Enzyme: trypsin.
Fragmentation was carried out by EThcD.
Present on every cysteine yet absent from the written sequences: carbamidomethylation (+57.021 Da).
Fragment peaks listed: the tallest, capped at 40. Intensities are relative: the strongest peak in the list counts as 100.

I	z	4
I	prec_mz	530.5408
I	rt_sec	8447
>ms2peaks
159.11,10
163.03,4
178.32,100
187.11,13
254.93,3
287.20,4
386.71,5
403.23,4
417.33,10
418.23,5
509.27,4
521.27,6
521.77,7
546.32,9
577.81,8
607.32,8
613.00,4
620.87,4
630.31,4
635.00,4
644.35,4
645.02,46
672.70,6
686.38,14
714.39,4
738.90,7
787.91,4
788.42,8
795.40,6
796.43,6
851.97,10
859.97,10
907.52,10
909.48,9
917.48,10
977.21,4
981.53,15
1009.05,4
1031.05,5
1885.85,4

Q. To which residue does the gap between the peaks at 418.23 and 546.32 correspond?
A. Gap: 128.09 | Match: lysine (K) | Residue mass: 128.09

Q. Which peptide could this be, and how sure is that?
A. SVVDKFLTELQAQLEDKR (confident)

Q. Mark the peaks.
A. 645.02 -> y(16)+++, 981.53 -> c(17)++, 187.11 -> b(2), 917.48 -> y(15)++, 859.97 -> y(14)++, 851.97 -> z(14)++, 159.11 -> a(2), 907.52 -> c(8), 546.32 -> c(5), 909.48 -> z(15)++, 788.42 -> y(6), 607.32 -> z(10)++, 738.90 -> c(13)++, 672.70 -> z(17)+++, 386.71 -> z(6)++, 418.23 -> c(4), 287.20 -> z(2), 403.23 -> z(3)+H, 644.35 -> z(5), 714.39 -> z(12)++, 787.91 -> z(13)++

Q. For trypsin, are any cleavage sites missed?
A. The count is 2, after K5 and K17.

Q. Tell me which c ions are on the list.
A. c4, c5, c8, c13 and c17.

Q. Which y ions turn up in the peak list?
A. y6, y14, y15 and y16.